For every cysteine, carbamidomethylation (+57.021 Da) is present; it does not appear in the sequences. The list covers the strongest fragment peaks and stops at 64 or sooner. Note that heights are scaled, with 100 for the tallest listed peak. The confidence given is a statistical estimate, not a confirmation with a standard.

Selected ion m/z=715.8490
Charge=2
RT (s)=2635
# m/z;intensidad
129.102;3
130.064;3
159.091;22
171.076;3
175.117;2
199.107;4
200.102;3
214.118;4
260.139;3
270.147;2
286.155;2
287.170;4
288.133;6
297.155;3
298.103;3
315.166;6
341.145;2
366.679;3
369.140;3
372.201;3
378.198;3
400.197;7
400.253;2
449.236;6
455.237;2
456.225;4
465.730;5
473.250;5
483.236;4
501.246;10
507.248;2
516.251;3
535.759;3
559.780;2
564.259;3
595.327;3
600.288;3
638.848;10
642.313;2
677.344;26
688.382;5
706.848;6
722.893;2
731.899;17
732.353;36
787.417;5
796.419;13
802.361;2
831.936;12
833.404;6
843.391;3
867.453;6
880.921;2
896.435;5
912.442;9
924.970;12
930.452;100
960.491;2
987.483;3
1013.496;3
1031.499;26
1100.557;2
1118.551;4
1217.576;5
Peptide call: GGVWTPTPADASGSK
Estimated probability: 99%
Modified residues: none
Calculated monoisotopic mass: 1429.6838 Da
Share of listed intensity explained: 62%
Bond coverage: 8 of 14
Protein match: G-patch domain-containing protein (TGME49_233080, A0A125YSI1)
Observed mass: 1429.683 Da
Assignments: 129.102: y1-H2O | 159.091: Imm-W | 199.107: internal TP | 214.118: b3 | 260.139: internal WT-CO | 286.155: internal VW | 288.133: internal WT | 366.679: y8++ | 372.201: a4 | 378.198: y4 | 400.197: b4 | 449.236: y5 | 465.730: y10++ | 473.250: a5 | 483.236: b5-H2O | 501.246: b5 | 507.248: y11-H2O++ | 516.251: y11++ | 564.259: y6 | 600.288: y12-H2O++ | 706.848: precursor-H2O++ | 732.353: y8 | 833.404: y9 | 912.442: y10-H2O | 930.452: y10 | 1013.496: y11-H2O | 1031.499: y11 | 1217.576: y12

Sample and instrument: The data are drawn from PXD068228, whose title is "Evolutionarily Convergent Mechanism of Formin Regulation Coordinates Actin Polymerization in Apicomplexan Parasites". This one is from Toxoplasma gondii ME49. The sample: strain: ME49; extract: in-gel tryptic digest. Enzymatic digestion was performed using trypsin. MS used: Orbitrap Eclipse.